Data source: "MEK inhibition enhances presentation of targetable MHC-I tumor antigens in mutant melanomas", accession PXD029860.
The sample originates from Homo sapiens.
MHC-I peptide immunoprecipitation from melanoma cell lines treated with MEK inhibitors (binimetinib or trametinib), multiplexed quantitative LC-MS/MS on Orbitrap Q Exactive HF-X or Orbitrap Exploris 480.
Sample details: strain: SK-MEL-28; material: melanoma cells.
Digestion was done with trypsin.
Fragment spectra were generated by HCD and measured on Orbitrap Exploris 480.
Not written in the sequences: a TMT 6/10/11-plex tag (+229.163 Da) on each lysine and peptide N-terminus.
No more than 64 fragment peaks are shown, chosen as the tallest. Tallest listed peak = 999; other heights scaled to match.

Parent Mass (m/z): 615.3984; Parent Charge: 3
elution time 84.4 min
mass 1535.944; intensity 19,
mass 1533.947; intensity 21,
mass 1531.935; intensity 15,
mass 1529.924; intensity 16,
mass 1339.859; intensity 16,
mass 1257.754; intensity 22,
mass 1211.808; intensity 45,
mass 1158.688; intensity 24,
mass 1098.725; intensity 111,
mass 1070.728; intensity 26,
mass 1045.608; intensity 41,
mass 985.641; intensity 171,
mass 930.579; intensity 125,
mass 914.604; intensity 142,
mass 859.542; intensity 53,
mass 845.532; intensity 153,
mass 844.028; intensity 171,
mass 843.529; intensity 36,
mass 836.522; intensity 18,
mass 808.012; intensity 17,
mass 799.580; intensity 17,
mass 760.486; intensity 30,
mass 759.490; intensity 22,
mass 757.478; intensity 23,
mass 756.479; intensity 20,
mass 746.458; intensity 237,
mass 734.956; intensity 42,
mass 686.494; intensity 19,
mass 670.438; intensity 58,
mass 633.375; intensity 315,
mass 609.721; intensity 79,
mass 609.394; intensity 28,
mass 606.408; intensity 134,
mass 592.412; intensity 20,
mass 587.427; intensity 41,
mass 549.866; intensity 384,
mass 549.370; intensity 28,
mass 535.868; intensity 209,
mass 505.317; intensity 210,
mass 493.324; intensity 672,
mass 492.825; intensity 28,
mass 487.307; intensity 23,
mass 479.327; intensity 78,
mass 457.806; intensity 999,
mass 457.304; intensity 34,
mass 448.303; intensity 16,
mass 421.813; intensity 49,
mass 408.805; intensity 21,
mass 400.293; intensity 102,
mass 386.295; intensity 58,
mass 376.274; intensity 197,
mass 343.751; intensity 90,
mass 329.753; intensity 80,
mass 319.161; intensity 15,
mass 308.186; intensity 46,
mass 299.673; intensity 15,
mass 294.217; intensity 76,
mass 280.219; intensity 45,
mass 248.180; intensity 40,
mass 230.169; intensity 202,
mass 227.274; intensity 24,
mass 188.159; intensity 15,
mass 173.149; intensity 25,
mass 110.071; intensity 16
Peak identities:
| m/z | ion |
|---|---|
| 376.274 | y(1) +K |
| 505.317 | y(2) +E |
| 633.375 | y(3) +Q |
| 746.458 | y(4) +I |
| 859.542 | y(5) +I |
| 930.579 | y(6) +A |
| 1045.608 | y(7) +D |
| 1158.688 | y(8) +L |
| 1257.754 | y(9) +V |
| 587.427 | b(1) +K |
| 294.217 | b(1)++ |
| 686.494 | b(2) +V |
| 343.751 | b(2)++ |
| 799.580 | b(3) +L |
| 400.293 | b(3)++ |
| 914.604 | b(4) +D |
| 457.806 | b(4)++ |
| 985.641 | b(5) +A |
| 493.324 | b(5)++ |
| 1098.725 | b(6) +I |
| 549.866 | b(6)++ |
| 1211.808 | b(7) +I |
| 606.408 | b(7)++ |
| 1339.859 | b(8) +Q |
| 670.438 | b(8)++ |
| 734.956 | b(9)++ +E |
| 487.307 | y(2)-H2O |
| 308.186 | y(3)-H2O++ |
| 1070.728 | a(6) |
| 609.394 | precursor-H2O+++ |
| 609.721 | precursor-NH3+++ |
| 230.169 | cleaved tag |
Interpretation: KVLDAIIQEK
ID confidence: 99%
Modifications: only the fixed ones
Molecular formula: C76[13C]12H153N16[15N]3O22
Monoisotopic mass: 1843.1751 Da
Share of listed intensity explained: 78%
Protein's organism: Homo sapiens
Termini: one end was not made by the enzyme
Order not fixed by the main ion series: none